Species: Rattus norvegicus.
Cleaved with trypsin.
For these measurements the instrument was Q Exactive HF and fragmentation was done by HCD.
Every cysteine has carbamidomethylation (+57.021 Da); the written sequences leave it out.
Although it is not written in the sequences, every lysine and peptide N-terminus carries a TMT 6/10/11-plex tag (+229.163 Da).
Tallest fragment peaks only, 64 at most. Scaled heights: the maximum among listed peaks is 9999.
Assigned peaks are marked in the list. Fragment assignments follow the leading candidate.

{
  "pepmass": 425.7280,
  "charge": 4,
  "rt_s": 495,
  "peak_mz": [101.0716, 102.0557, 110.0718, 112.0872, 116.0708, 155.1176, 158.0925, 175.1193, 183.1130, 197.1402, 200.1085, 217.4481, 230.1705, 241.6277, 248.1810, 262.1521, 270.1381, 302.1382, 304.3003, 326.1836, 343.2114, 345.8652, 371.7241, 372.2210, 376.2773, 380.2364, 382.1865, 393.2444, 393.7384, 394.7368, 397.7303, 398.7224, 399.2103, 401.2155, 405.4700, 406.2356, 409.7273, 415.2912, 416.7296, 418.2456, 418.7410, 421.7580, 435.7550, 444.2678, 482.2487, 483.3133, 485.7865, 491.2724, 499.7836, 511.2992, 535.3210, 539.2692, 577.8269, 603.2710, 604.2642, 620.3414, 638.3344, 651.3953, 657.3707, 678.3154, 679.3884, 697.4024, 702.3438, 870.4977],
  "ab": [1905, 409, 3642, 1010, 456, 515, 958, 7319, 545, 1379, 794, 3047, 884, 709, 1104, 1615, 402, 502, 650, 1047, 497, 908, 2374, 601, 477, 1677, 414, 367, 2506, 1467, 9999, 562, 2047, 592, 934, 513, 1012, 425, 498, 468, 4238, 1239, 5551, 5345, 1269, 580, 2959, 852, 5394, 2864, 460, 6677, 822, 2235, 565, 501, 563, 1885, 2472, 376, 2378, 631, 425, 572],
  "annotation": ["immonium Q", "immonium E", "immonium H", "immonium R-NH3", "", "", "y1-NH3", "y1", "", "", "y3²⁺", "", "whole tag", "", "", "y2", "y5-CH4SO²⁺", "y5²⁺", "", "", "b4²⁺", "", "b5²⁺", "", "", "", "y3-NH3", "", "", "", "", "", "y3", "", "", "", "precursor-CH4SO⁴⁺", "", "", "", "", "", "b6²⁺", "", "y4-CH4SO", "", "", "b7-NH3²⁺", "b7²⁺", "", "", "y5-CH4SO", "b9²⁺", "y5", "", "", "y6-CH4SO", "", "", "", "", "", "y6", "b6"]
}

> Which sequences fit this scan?
RLEGGQQVGM(ox)HSR
Certainty: secure

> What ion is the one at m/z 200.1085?
The annotation at m/z 200.1085 is y3²⁺, which stands for the last 3 residues (HSR), charge 2+.

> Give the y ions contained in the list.
y1, y2, y3, y5 and y6.

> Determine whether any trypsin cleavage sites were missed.
1, after R1.

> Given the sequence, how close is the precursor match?
That is an error of +2.5 ppm, since the calculated m/z is 425.7269.